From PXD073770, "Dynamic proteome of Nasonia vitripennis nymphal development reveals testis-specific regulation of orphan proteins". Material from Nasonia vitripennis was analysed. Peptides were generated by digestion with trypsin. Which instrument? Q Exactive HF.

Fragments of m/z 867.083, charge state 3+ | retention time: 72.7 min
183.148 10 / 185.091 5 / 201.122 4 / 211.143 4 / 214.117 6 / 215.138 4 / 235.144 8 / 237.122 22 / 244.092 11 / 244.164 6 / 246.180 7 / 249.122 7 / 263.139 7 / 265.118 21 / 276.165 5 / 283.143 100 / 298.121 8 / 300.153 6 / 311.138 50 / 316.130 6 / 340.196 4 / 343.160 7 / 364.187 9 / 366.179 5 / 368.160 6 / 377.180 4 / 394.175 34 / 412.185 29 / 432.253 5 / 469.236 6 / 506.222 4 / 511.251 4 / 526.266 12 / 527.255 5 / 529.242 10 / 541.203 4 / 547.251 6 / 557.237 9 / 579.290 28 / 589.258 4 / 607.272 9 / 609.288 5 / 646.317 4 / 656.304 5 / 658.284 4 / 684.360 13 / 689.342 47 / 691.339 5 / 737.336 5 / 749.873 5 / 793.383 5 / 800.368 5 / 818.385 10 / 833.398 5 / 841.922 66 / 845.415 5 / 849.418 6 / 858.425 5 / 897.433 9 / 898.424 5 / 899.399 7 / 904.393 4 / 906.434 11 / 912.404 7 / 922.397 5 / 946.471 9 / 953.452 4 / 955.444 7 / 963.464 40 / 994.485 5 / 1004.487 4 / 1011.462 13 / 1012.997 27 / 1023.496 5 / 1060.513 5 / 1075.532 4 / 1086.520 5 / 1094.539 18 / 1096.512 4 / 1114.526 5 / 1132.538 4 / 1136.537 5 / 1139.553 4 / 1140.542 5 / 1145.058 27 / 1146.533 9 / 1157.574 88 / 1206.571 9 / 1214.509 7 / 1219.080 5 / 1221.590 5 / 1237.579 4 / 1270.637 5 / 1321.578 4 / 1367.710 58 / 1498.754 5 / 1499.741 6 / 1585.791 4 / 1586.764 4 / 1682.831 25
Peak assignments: a(2) 283.14 | y(9) 1157.57 | y(14)^2 841.92 | y(11) 1367.71 | b(2) 311.14 | y(5) 689.34 | y(16)^2 963.46 | b(3)-H2O 394.18 | b(3) 412.19 | y(9)^2 579.29 | y(19)^2 1145.06 | y(17)^2 1013.00 | y(14) 1682.83 | internal-TY-CO 237.12 | internal-TY 265.12 | y(18)^2 1094.54 | y(11)^2 684.36 | internal-PSMPI 526.27 | y(15)^2 906.43 | internal-NE 244.09 | internal-PI-CO 183.15 | y(6) 818.39 | y(7) 946.47 | b(4)-H2O 557.24 | y(15)-H2O^2 897.43 | internal-TYV 364.19 | internal-PSM-H2O 298.12 | internal-YV-CO 235.14 | internal-VNE 343.16 | internal-YV 263.14 | y(2) 246.18 | b(7)-H2O 899.40 | b(10)-H2O 1214.51 | internal-FT 249.12 | internal-PNKE 469.24 | internal-PSM 316.13 | internal-VN 214.12 | y(12)^2 749.87 | y(10) 1270.64 | b(5)-H2O 656.30 | y(8) 1060.51 | y(14)-NH3^2 833.40 | y(6)-H2O 800.37 | y(19)-NH3^2 1136.54 | y(9)-NH3 1140.54 | internal-PS 185.09 | y(3) 432.25 | y(12) 1498.75 | y(13)^2 793.38 | internal-PI 211.14 | internal-YVN 377.18 | internal-YVNE 506.22 | internal-PNK 340.20 | y(9)-H2O 1139.55 | b(17)^2 1004.49 | internal-FTYV 511.25 | y(13) 1585.79
Suggested sequence: YFTYVNEPSMPIPNKEPC(+57.02)WVK
Match probability: 0.99
Also possible: none in contention
Mods: carbamidomethylation on C18; Formula: C121H175N27O33S2; Calculated monoisotopic mass: 2598.2287 Da; Explained intensity: 80%; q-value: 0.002; Source protein: Acetyl-CoA hydrolase (A0A7M7QU47); Location: 29-49; Protein's organism: Nasonia vitripennis; Observed mass: 2598.227 Da